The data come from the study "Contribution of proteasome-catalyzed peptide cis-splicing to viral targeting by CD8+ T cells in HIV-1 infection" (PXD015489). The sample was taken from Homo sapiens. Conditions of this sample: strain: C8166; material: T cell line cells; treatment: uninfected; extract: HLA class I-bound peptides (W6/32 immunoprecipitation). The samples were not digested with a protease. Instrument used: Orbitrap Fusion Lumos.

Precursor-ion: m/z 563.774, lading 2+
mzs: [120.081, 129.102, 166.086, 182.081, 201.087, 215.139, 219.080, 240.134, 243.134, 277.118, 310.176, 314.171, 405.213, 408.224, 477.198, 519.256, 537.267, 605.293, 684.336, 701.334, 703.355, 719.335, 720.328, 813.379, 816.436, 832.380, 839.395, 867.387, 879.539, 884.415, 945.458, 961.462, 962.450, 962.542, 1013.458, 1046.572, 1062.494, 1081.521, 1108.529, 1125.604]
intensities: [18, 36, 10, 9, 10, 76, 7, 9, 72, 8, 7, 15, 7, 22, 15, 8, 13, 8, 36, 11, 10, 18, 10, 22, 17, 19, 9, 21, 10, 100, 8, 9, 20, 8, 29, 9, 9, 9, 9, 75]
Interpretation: LEAEFEKNF
Chance of being right: 99%
PTMs: none | Monoisotopic mass: 1125.5342 Da | Bond coverage: 7 of 8 | Organism: Homo sapiens | Residues the ladder does not order: K7-N8
Assignments:
120.081 → imm(F)
166.086 → y1
201.087 → internal EA
215.139 → a2
243.134 → b2
277.118 → internal EF
314.171 → b3
405.213 → internal FEK
408.224 → y3
477.198 → internal EAEF
519.256 → y4-H2O
537.267 → y4
684.336 → y5
813.379 → y6
867.387 → y7-NH3
884.415 → y7
961.462 → b8
1013.458 → y8